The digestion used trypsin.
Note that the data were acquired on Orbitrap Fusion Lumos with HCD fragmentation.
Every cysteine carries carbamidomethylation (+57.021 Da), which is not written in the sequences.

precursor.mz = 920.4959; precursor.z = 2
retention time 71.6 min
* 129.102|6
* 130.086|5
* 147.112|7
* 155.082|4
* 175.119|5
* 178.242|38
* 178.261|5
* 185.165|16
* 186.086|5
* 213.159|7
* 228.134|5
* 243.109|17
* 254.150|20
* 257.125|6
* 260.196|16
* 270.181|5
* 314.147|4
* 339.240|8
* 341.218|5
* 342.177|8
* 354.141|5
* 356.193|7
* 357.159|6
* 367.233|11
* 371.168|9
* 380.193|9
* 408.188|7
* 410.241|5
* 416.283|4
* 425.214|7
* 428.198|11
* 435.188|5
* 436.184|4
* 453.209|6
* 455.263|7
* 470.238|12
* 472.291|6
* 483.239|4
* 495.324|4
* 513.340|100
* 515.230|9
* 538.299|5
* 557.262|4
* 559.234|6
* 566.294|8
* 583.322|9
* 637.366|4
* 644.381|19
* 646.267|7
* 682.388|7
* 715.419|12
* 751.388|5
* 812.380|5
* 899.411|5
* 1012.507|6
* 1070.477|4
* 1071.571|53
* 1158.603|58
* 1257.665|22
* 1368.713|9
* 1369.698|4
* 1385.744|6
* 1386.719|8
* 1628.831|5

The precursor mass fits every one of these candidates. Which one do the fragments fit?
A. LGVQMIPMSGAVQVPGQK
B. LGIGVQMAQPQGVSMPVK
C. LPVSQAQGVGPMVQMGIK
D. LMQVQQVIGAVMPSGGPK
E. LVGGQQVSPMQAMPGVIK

E = LVGGQQVSPMQAMPGVIK. Tally of matched b and y ions: 2 for A, 2 for B, 2 for C, 2 for D and 15 for E.

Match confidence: confident
Marked peaks: 513.340 [y(5)], 1158.603 [y(11)], 1071.571 [y(10)], 1257.665 [y(12)], 254.150 [int(PGV)], 644.381 [y(6)], 243.109 [int(GGQ)], 185.165 [a(2)], 260.196 [y(2)], 715.419 [y(7)], 428.198 [int(PMQA)], 367.233 [int(PGVI)], 583.322 [b(6)], 1368.713 [y(13)-NH3], 371.168 [int(GGQQ)], 342.177 [int(VGGQ)], 566.294 [b(6)-NH3], 213.159 [b(2)], 147.112 [y(1)], 455.263 [b(5)], 356.193 [int(QQV)], 682.388 [b(7)], 357.159 [int(PMQ)], 559.234 [int(PMQAM)], 1385.744 [y(13)], 129.102 [y(1)-H2O], 257.125 [int(QQ)], 228.134 [int(QV)], 186.086 [int(GQ)], 270.181 [b(3)], 130.086 [y(1)-NH3], 416.283 [y(4)], 155.082 [int(PG)], 314.147 [int(GQQ)]